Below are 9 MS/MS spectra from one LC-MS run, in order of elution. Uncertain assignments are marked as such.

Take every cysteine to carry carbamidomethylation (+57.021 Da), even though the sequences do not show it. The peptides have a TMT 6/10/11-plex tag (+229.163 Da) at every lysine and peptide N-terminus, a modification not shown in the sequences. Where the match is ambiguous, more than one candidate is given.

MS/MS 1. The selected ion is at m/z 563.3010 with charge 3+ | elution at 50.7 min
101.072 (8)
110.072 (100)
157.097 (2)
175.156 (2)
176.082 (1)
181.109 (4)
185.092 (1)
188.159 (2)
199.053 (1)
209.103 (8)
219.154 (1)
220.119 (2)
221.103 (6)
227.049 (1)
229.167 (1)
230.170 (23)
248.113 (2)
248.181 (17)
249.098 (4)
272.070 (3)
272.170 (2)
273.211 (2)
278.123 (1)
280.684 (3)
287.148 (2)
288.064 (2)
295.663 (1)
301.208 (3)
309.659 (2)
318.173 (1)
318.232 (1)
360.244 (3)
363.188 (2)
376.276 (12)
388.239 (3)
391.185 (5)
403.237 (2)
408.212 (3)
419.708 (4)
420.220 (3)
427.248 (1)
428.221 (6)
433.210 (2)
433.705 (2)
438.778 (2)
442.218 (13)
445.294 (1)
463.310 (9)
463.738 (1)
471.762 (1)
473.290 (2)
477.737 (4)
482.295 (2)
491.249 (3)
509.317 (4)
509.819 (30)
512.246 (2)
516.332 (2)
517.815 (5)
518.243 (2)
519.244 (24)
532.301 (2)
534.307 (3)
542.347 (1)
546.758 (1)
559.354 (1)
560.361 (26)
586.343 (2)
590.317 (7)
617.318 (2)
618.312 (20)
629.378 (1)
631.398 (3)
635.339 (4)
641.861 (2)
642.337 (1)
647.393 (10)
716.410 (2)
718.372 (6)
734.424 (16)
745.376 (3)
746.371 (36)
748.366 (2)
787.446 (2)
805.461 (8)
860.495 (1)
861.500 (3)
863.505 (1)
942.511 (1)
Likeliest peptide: no confident match

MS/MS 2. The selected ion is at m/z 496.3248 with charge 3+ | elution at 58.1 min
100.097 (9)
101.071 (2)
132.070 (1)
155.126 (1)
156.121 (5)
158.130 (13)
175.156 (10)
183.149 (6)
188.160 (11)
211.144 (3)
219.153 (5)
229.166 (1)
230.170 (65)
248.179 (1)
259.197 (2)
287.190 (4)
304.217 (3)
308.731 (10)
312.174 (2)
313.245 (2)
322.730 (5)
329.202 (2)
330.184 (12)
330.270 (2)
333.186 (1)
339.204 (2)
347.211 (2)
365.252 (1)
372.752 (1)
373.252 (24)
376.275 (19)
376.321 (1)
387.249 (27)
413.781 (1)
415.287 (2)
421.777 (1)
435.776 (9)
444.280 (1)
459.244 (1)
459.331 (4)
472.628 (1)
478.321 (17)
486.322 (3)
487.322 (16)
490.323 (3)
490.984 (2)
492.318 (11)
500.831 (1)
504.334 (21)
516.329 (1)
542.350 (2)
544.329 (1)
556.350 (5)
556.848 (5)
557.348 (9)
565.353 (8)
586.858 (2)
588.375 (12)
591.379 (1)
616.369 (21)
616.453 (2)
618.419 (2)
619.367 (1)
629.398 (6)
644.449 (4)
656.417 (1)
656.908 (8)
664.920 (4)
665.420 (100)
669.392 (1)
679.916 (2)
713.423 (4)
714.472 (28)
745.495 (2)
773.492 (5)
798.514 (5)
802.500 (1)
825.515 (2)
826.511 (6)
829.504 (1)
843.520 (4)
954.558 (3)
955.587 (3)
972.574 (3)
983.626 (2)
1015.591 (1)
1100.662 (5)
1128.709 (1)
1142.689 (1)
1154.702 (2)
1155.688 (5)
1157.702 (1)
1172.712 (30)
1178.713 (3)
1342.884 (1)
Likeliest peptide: GKEPIQK 99%
Mods: only the fixed ones
Explained intensity: 34%
Interpreted peaks: y1+ 376.275 | y2+ 504.334 | y4+ 714.472 | y5+ 843.520 | b1+ 287.190 | b2+ 644.449 | b2++ 322.730 | b3+ 773.492 | b3++ 387.249 | b4++ 435.776 | b5+ 983.626 | b5++ 492.318 | b6++ 556.350 | y2-H2O+ 486.322 | a1+ 259.197 | a2+ 616.453 | a3+ 745.495 | precursor-H2O+++ 490.323 | int. PIQ 339.204 | Q immonium 101.071 | intact tag 230.170 | b6++ iso1 556.848

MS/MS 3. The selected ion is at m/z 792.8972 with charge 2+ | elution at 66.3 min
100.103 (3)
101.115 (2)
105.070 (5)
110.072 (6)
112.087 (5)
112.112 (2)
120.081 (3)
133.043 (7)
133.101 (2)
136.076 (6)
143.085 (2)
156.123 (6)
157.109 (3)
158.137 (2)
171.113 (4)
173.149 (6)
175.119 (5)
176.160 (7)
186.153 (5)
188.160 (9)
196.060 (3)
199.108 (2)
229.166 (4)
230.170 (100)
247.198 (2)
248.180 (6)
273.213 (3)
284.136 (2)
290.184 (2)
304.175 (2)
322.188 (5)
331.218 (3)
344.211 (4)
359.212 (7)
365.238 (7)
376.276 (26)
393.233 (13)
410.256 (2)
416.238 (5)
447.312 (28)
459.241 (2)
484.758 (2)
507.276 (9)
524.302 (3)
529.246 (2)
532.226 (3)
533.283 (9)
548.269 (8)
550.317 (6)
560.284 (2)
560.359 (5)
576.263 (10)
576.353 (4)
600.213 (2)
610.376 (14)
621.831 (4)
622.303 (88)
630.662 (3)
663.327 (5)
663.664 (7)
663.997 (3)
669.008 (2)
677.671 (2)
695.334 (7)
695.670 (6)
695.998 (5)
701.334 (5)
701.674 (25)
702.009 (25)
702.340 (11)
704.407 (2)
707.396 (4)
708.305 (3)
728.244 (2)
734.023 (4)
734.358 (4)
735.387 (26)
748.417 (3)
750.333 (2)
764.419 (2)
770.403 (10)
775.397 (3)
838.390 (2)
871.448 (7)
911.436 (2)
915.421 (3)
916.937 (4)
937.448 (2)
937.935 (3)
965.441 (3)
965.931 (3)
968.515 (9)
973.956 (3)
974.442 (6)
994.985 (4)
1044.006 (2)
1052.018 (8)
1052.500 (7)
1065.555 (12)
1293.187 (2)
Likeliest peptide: no confident match

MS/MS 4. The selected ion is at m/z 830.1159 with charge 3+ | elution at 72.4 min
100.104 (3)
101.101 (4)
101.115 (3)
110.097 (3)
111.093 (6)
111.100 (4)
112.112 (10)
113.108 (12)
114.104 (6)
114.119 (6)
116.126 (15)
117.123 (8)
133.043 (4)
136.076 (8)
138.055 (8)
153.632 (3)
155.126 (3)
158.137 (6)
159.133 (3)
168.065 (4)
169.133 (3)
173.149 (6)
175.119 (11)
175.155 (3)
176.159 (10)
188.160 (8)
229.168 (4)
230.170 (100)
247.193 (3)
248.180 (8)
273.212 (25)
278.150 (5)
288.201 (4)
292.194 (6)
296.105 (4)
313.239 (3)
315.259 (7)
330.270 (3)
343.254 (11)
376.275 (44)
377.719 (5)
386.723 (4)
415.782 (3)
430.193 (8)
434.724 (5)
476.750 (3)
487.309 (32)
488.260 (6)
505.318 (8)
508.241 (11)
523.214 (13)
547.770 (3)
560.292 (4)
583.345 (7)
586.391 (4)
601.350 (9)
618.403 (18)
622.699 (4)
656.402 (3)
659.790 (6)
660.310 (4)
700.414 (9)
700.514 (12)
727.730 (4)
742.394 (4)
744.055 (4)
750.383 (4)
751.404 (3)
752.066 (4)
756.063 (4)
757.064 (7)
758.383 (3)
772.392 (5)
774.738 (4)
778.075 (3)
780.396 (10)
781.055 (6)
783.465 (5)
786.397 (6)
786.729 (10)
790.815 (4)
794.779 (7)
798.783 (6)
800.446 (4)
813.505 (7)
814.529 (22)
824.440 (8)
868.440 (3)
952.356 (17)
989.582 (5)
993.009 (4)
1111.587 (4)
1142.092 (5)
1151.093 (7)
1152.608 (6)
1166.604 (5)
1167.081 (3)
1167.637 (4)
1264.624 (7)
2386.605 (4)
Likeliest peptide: no reliable match

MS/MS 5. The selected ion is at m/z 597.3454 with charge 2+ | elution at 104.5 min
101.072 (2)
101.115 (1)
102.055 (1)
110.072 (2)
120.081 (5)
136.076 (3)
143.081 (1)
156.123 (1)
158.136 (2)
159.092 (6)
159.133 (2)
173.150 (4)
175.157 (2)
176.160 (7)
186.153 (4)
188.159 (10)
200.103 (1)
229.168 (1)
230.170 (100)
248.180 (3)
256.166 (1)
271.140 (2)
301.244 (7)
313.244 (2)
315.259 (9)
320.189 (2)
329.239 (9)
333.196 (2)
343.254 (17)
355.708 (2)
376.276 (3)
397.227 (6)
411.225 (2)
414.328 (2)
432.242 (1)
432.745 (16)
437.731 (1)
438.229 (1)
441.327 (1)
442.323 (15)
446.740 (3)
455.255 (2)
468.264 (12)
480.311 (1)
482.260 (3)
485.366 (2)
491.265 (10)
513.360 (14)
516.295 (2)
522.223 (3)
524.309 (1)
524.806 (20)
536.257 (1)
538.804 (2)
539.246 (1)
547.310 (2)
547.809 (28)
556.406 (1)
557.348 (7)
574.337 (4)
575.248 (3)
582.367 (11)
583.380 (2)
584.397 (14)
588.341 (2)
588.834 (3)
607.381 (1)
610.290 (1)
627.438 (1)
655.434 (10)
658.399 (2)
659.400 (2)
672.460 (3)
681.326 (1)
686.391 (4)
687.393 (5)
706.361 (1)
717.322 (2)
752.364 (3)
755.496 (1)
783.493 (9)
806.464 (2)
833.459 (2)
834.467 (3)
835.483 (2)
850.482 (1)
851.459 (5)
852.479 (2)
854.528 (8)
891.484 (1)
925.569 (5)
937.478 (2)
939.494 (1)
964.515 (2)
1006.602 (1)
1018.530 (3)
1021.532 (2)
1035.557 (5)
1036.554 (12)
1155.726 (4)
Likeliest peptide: LVAAGSYQR 90%
Mods: only the fixed ones
Explained intensity: 36%
Interpreted peaks: y5+ 610.290 | y6+ 681.326 | y7+ 752.364 | b1+ 343.254 | b2+ 442.323 | b3+ 513.360 | b4+ 584.397 | a1+ 315.259 | a2+ 414.328 | a3+ 485.366 | a4+ 556.406 | precursor-H2O++ 588.341 | precursor-NH3++ 588.834 | Q immonium 101.072 | Y immonium 136.076 | intact tag 230.170

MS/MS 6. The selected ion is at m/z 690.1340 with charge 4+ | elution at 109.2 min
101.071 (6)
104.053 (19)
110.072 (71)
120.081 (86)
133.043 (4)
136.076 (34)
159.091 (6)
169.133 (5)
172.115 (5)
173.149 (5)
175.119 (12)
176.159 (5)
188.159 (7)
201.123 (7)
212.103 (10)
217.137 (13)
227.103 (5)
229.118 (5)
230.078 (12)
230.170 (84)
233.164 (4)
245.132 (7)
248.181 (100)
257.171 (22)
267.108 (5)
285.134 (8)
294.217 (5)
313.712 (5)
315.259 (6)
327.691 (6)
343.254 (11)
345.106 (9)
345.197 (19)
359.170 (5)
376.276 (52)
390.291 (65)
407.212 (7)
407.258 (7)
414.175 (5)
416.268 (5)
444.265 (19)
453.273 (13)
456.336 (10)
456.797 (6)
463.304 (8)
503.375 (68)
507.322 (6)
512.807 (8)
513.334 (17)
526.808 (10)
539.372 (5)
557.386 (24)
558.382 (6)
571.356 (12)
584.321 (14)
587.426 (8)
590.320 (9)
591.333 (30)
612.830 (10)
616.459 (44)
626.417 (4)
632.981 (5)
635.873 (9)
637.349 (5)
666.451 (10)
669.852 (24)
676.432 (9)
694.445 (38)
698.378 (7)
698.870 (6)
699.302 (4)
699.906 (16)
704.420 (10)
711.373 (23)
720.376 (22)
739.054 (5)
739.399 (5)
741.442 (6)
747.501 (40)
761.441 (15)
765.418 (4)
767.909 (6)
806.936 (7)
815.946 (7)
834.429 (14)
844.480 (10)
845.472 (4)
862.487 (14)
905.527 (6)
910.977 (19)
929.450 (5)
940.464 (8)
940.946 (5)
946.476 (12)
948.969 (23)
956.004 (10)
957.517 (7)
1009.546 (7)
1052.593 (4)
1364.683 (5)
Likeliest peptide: IITHPNFNGNTLDNDIM[+15.9949]LIK 75%
Interpreted peaks: y1+ 376.276 | b1+ 343.254 | b2+ 456.336 | b3+ 557.386 | b4+ 694.445 | b6++ 453.273 | b7++ 526.808 | b3-H2O+ 539.372 | b4-H2O+ 676.432 | b6-H2O++ 444.265 | b11-NH3++ 711.373 | a1+ 315.259 | a4+ 666.451 | int. DND 345.106 | int. PNF 359.170 | M immonium 104.053 | H immonium 110.072 | F immonium 120.081 | intact tag 230.170

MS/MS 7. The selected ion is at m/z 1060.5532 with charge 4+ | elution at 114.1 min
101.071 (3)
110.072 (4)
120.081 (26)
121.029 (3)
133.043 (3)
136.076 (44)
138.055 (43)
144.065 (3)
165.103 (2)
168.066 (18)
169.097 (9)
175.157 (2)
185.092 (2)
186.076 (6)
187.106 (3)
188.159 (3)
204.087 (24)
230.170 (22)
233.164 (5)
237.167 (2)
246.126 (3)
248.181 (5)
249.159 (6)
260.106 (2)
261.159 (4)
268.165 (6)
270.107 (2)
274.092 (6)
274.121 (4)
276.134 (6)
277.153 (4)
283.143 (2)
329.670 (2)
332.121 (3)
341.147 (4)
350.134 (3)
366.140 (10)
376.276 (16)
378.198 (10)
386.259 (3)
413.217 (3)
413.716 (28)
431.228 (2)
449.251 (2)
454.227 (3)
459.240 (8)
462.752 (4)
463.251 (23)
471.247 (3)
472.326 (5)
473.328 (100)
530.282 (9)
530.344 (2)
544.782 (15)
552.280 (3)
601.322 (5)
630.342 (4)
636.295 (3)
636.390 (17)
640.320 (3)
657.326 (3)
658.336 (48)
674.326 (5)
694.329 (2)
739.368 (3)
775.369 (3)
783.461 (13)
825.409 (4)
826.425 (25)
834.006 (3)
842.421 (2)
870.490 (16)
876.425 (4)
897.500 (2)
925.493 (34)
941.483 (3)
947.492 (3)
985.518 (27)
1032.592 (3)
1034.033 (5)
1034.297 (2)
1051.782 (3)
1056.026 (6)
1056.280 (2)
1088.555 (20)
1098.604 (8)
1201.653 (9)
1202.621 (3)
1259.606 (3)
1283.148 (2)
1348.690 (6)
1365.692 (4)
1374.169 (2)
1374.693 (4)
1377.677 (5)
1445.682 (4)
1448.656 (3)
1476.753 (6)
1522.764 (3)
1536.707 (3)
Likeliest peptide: not identified

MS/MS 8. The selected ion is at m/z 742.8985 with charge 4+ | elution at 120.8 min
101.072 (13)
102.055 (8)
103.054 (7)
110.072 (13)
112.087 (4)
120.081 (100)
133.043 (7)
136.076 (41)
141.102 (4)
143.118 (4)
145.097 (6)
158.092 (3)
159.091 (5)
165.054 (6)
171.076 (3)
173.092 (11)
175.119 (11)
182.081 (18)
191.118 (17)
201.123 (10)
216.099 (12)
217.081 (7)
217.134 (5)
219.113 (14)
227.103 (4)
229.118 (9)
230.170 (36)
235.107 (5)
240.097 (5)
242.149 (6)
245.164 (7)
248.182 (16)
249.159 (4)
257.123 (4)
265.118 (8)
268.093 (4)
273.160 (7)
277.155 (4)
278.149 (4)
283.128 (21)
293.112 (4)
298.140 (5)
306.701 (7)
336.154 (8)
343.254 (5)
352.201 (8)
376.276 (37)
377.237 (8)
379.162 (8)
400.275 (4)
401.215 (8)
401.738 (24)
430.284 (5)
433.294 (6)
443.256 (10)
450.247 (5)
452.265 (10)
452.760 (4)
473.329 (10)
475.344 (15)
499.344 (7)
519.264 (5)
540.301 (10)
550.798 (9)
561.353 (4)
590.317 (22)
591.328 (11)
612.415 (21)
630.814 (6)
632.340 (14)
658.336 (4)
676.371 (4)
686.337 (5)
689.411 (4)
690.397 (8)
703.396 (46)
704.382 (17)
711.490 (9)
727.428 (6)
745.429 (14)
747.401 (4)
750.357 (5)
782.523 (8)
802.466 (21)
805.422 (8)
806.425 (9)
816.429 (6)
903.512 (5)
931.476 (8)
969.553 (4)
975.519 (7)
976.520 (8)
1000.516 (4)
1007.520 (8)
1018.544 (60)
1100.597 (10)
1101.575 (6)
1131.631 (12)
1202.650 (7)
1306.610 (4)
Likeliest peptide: not identified

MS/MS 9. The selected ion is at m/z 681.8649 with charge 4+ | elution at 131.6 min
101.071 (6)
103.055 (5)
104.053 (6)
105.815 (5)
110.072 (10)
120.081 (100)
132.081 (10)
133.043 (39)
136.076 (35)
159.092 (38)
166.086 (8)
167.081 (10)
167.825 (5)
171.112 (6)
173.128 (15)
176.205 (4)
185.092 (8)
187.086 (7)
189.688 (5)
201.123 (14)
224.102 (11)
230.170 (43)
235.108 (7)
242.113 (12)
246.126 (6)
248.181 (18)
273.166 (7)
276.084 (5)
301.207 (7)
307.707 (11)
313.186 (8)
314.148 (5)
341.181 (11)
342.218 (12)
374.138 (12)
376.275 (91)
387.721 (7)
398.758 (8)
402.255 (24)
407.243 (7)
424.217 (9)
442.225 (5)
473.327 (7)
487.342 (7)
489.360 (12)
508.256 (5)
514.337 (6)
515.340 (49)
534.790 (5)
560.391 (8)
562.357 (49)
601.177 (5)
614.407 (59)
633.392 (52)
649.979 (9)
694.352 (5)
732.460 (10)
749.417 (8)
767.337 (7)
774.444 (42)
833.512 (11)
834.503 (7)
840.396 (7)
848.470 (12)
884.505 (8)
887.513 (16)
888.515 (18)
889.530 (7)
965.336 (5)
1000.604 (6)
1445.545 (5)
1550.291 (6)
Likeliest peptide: unknown

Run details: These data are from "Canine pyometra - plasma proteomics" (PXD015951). Species sampled: Canis lupus familiaris. The sample: material: blood plasma. The peptides come from proteins digested with trypsin. Spectra were acquired on Q Exactive Plus.